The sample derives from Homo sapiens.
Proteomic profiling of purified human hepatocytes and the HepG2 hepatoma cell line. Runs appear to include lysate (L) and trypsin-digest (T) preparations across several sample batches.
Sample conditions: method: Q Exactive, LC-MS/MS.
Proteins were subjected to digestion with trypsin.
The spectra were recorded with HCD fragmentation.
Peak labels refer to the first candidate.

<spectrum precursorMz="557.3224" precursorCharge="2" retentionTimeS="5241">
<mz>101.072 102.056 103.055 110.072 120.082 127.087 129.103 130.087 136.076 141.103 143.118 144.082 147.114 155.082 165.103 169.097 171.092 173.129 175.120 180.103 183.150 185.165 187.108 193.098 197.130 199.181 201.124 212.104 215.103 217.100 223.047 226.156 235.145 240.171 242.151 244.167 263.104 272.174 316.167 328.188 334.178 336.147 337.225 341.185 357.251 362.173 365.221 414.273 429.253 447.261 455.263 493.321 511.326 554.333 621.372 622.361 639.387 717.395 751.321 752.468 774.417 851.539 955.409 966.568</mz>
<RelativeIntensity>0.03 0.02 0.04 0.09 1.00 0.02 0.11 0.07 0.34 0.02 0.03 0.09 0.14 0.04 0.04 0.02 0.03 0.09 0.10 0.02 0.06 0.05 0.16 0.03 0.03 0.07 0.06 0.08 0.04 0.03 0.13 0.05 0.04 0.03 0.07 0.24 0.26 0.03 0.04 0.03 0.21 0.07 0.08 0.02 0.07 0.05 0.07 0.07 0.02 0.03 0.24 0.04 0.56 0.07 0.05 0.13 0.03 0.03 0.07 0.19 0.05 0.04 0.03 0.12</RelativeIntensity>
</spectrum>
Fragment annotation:
ion	m/z
imm(F)	120.082
y5	511.326
b2	263.104
a3	334.178
y7	752.468
int N[Deamidated]V-CO	187.108
y1	147.114
y6-NH3	622.361
y9	966.568
y1-H2O	129.103
int PGPI	365.221
y1-NH3	130.087
y4	414.273
y3	357.251
int IQ	242.151
b3	362.173
int PG	155.082
int N[Deamidated]V	215.103
y8	851.539
int N[Deamidated]VI	328.188
imm(Q)	101.072
y6	639.387
int PG-CO	127.087
Candidates, best first:
  FN[Deamidated]VIQPGPIK - near certain
Calculated mass: 1112.6230 Da
Bonds covered: 8 of 9
Source protein: 2,4-dienoyl-CoA reductase [(3E)-enoyl-CoA-producing], mitochondrial (DECR1, Q16698)
Residues: 235-244
Neutral mass: 1112.630 Da